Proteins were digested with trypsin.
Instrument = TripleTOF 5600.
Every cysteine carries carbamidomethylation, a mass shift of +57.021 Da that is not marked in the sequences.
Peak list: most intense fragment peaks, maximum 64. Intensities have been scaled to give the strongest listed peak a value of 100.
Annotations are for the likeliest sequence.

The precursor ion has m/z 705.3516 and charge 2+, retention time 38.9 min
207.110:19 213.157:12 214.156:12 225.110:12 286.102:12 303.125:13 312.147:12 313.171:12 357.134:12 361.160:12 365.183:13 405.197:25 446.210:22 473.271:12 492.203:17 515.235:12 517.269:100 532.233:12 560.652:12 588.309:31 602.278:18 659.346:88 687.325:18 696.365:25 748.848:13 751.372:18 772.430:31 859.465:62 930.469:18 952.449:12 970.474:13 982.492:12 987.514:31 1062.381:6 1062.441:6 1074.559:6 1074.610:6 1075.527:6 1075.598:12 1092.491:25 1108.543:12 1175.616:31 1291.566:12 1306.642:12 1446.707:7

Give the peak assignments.
y5 at 517.269, y7 at 659.346, y9 at 859.465, y10 at 987.514, y6 at 588.309, y8 at 772.430, y12 at 1175.616, a2 at 207.110, b7 at 751.372, y11 at 1074.559

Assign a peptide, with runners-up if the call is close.
SFTSQSLAAPGSTR
Assignment confidence: 99%

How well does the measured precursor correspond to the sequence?
Taking 705.3546 as the calculated m/z, the error equals -4.3 ppm.

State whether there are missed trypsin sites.
No.